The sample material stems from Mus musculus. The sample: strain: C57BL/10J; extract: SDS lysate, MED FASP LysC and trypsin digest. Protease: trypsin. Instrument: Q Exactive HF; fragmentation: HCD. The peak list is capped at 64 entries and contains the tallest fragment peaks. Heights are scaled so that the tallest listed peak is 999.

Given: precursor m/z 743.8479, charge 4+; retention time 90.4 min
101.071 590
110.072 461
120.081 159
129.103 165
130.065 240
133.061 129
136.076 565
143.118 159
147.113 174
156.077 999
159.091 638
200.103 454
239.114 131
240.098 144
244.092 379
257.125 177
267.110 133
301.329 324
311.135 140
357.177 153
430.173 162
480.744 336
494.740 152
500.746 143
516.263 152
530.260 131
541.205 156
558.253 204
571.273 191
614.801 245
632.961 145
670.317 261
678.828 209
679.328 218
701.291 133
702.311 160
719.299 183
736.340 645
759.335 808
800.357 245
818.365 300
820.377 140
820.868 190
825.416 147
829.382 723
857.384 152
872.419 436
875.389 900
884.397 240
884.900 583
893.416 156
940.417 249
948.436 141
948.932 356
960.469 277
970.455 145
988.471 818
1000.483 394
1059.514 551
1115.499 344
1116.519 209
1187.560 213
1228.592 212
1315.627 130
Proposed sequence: YTEHSTVGLAQQWDQLDQLGMRMQH [99%]
Molecular formula: C127H194N38O41S2
Monoisotopic mass: 2971.3705 Da
Precursor error: -2.7 ppm
Intensity explained: 82%
Bond coverage: 17 of 24
Source protein: Spectrin alpha chain, non-erythrocytic 1 (Sptan1, P16546)
Location: 2282-2306
Observed mass: 2971.362 Da
Termini: one end was not made by the enzyme
Peak labels:
101.071 590 Q immonium
110.072 461 H immonium
120.081 159 ?
129.103 165 ?
130.065 240 ?
133.061 129 ?
136.076 565 Y immonium
143.118 159 ?
147.113 174 ?
156.077 999 y_1
159.091 638 W immonium
200.103 454 internal-AQ
239.114 131 ?
240.098 144 ?
244.092 379 internal-DQ
257.125 177 internal-QQ
267.110 133 y_2-NH3
301.329 324 ?
311.135 140 ?
357.177 153 internal-DQL
430.173 162 internal-QWD
480.744 336 ?
494.740 152 b_9^2
500.746 143 y_8^2
516.263 152 ?
530.260 131 b_10^2
541.205 156 ?
558.253 204 y_9^2
571.273 191 y_4
614.801 245 y_10^2
632.961 145 ?
670.317 261 y_11-NH3^2
678.828 209 y_11^2
679.328 218 y_11^2 M+1
701.291 133 b_6-H2O
702.311 160 y_5
719.299 183 b_6
736.340 645 y_12^2
759.335 808 y_6
800.357 245 b_7-H2O
818.365 300 b_7
820.377 140 y_13-H2O^2
820.868 190 y_13-NH3^2
825.416 147 ?
829.382 723 y_13^2
857.384 152 b_8-H2O
872.419 436 y_7
875.389 900 b_8
884.397 240 y_14-H2O^2
884.900 583 y_14-NH3^2
893.416 156 y_14^2
940.417 249 ?
948.436 141 y_15-H2O^2
948.932 356 y_15-NH3^2
960.469 277 ?
970.455 145 b_9-H2O
988.471 818 b_9
1000.483 394 y_8
1059.514 551 b_10
1115.499 344 y_9
1116.519 209 ?
1187.560 213 b_11
1228.592 212 y_10
1315.627 130 b_12